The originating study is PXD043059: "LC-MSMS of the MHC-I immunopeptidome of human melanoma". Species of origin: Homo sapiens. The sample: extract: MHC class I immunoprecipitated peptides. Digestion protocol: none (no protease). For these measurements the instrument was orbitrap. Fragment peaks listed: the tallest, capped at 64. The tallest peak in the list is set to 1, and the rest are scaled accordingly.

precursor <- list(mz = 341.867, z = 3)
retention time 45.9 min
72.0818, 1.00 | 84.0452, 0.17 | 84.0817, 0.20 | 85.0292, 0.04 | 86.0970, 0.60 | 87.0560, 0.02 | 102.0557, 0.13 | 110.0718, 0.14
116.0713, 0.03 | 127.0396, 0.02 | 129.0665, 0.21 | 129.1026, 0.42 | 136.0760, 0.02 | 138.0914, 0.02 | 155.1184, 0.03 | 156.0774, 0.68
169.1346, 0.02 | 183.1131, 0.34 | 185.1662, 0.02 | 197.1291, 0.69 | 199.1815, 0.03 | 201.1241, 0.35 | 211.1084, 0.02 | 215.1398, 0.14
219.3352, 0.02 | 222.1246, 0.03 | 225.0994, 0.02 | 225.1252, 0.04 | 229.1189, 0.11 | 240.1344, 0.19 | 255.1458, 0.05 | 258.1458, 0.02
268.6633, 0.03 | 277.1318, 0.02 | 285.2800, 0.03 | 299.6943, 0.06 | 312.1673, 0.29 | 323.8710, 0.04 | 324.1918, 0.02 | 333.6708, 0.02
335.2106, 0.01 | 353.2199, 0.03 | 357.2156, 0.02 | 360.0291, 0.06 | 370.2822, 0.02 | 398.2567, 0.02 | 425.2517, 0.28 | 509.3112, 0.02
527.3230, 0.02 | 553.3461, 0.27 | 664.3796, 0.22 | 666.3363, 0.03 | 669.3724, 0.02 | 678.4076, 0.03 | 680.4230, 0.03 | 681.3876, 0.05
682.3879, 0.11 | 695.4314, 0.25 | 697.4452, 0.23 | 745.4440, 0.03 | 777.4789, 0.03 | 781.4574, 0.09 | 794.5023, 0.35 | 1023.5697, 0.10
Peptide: EIVEKIGVH
Est. probability: 99%
Modified residues: none | Elemental formula: C46H78N12O14 | Bonds covered: 7 of 8 | Protein match: DNA-directed RNA polymerase III subunit RPC3 (POLR3C, Q9BUI4) | Protein positions: 19-27 | Organism: Homo sapiens | Residues whose order the peaks leave open: E1-I2
Assigned peaks:
72.0818  V immonium
156.0774  y1+
86.0970  L/I immonium
201.1241  internal-VE-CO
312.1673  y3+
425.2517  y4+
553.3461  y5+
664.3796  y6-H2O+
84.0817  K-NH3 immonium
240.1344  internal-EK-H2O
84.0452  E-H2O immonium
110.0718  H immonium
215.1398  a2+
102.0557  a1+
229.1189  internal-VE
682.3879  y6+
781.4574  y7+
255.1458  y2+
225.1252  b2-H2O+
268.6633  y5-NH3++
211.1084  internal-VE-H2O
324.1918  b3-H2O+
258.1458  internal-EK
357.2156  internal-VEK